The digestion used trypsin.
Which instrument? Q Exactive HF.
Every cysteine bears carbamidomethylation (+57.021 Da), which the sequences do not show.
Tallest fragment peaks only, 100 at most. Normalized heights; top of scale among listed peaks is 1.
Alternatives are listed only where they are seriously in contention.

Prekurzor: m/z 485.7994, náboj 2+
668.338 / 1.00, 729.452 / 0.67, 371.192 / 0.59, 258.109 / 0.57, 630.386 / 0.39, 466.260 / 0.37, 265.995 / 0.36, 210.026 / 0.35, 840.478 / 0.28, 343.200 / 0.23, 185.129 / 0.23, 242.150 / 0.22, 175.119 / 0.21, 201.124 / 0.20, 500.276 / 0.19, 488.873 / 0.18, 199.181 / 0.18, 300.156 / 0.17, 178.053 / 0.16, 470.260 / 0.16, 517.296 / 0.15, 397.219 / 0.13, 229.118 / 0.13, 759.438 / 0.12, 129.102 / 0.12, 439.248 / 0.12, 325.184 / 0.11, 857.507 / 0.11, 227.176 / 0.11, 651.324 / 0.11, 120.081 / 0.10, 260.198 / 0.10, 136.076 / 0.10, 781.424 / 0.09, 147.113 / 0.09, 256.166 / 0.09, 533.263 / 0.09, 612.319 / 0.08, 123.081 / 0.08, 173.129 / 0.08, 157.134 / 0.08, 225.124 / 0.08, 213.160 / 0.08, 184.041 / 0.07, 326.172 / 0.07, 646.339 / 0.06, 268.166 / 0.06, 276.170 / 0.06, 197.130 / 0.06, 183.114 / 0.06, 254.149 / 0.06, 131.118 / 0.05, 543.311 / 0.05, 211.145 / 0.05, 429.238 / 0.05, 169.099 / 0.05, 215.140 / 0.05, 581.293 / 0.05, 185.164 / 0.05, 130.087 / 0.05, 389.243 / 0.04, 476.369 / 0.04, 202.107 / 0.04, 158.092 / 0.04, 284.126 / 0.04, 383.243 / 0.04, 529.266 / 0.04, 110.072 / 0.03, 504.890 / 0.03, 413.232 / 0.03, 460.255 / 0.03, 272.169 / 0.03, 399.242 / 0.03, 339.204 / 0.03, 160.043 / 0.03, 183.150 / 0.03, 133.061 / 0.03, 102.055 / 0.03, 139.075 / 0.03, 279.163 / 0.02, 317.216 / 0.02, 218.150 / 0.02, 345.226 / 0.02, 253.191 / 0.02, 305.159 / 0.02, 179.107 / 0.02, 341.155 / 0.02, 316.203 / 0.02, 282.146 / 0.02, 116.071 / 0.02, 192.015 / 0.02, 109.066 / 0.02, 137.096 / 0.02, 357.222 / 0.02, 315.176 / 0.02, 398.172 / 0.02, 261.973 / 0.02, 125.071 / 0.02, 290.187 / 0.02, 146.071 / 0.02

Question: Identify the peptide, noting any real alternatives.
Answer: IQVIQELK
Certainty: very strong, 99%

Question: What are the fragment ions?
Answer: 102.06 -> E immonium; 129.10 -> y1-H2O; 130.09 -> y1-NH3; 147.11 -> y1; 225.12 -> b2-NH3; 242.15 -> b2; 260.20 -> y2; 371.19 -> int IQE; 389.24 -> y3; 470.26 -> int VIQE; 500.28 -> y4-NH3; 517.30 -> y4; 630.39 -> y5; 729.45 -> y6; 840.48 -> y7-NH3; 857.51 -> y7

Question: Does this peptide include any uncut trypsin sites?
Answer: None.

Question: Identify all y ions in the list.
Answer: y1, y2, y3, y4, y5, y6 and y7.